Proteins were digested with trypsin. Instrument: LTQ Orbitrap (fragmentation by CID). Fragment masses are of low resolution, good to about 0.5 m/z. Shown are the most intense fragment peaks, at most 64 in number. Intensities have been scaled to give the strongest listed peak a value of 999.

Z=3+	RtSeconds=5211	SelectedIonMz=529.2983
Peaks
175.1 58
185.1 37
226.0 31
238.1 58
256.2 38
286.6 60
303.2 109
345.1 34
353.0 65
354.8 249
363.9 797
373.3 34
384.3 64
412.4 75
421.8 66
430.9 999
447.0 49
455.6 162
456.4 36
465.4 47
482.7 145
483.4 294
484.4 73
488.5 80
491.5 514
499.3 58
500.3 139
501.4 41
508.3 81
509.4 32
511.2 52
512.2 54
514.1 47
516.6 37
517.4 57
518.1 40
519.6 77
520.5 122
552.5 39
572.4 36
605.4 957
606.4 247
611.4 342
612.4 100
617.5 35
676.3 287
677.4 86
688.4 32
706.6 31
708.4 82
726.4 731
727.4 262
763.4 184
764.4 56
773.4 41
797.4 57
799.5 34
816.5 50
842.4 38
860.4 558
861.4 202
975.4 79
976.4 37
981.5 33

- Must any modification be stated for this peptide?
  No.

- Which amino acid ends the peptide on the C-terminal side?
  Arginine [R].

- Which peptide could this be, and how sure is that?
  RGVAVKDPSAPYGLR [99%]

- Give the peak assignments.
  y1 (175.1), y5^2+ (303.2), b7-18^2+ (354.8), b7^2+ (363.9), b4 (384.3), b8^2+ (412.4), y8^2+ (430.9), b9^2+ (455.6), b10-17^2+ or b10-18^2+ (482.7), b5 (483.4), b5 iso1 (484.4), y9^2+ (488.5), b10^2+ (491.5), y4 (508.3), y4 iso1 (509.4), y10^2+ (552.5), y5 (605.4), y5 iso1 (606.4), b6 (611.4), b6 iso1 (612.4), y6 (676.3), y6 iso1 (677.4), b7-18 (708.4), b7 (726.4), b7 iso1 (727.4), y7 (763.4), y7 iso1 (764.4), y8 (860.4), y8 iso1 (861.4), y9 (975.4), y9 iso1 (976.4), b10 (981.5)